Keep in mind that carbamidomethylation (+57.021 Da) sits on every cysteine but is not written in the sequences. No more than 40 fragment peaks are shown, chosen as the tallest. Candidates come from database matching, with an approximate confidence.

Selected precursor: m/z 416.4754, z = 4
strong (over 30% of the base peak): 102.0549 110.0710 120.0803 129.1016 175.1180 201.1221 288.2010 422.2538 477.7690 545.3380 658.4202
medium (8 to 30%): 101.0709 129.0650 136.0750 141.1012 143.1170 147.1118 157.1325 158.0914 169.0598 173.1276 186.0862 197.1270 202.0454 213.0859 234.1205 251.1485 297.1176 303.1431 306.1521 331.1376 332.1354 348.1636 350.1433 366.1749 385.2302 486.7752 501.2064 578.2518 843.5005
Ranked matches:
- DLHPDLEGQLKELR - 99%
Modifications: none
Chemical formula: C72H119N21O24
Mass error: -0.7 ppm
Species: Homo sapiens
Precursor neutral mass: 1661.872 Da
Order not fixed by the main ion series: D1-H3, P4-D5, G8-Q9, K11-E12
Annotated peaks:
immonium H	110.07
y(2)	288.20
y(4)	545.34
a(2)	201.12
y(1)	175.12
y(5)	658.42
y(8)-H2O++	477.77
immonium E	102.05
y(7)++	422.25
int GQ	186.09
b(3)	366.17
b(5)	578.25
int PD	213.09
int LH	251.15
b(3)-H2O	348.16
y(7)	843.50
y(8)++	486.78
y(6)-NH3++	385.23
immonium Q	101.07
int HPD	350.14
y(1)-NH3	158.09

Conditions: Sample organism: Homo sapiens. Experimental condition: material: peripheral blood mononuclear cells; treatment: untreated control; extract: cytoplasmic proteins; method: LC-MS/MS, Q Exactive. Digestion of the proteins employed trypsin. Dissociation method: HCD.